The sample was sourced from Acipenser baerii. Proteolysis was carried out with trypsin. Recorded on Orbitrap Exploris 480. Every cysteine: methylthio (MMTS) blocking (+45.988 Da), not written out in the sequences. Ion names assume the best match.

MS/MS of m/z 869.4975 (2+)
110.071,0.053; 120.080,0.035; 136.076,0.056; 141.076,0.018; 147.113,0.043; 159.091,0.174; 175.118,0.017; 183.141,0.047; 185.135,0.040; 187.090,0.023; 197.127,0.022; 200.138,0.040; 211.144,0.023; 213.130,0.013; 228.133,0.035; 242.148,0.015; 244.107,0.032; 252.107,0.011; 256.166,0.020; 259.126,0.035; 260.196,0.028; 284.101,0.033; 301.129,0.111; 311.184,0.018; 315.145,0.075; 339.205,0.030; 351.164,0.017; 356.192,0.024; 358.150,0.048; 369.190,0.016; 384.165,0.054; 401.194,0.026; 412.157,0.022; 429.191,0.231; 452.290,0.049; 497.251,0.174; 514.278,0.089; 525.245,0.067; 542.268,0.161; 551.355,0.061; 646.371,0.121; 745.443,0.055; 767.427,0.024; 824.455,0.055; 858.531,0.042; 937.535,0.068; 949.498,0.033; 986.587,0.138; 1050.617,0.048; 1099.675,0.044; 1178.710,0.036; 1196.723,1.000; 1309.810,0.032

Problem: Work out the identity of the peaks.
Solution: 147.11: y(1), 260.20: y(2), 646.37: y(6), 745.44: y(7), 858.53: y(8), 986.59: y(10), 1099.68: y(11), 1196.72: y(12), 1309.81: y(13), 315.15: b(3), 429.19: b(4), 542.27: b(5), 1178.71: y(12)-18, 412.16: b(4)-17, 525.25: b(5)-17, 401.19: a(4), 514.28: a(5), 200.14: int(NI-28), 211.14: int(IP), 228.13: int(NI), 242.15: int(IGA), 244.11: int(GW), 301.13: int(WN), 358.15: int(GWN), 452.29: int(PIGAL), 551.36: int(PIGALV), 159.09: imm(W)

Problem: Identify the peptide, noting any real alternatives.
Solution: {"AGWNIPIGALVSEGILK": "99%"}

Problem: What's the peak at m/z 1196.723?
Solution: What appears at m/z 1196.723 is y(12), namely the last 12 residues (PIGALVSEGILK), charge 1+.

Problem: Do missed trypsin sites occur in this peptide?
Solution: There are none.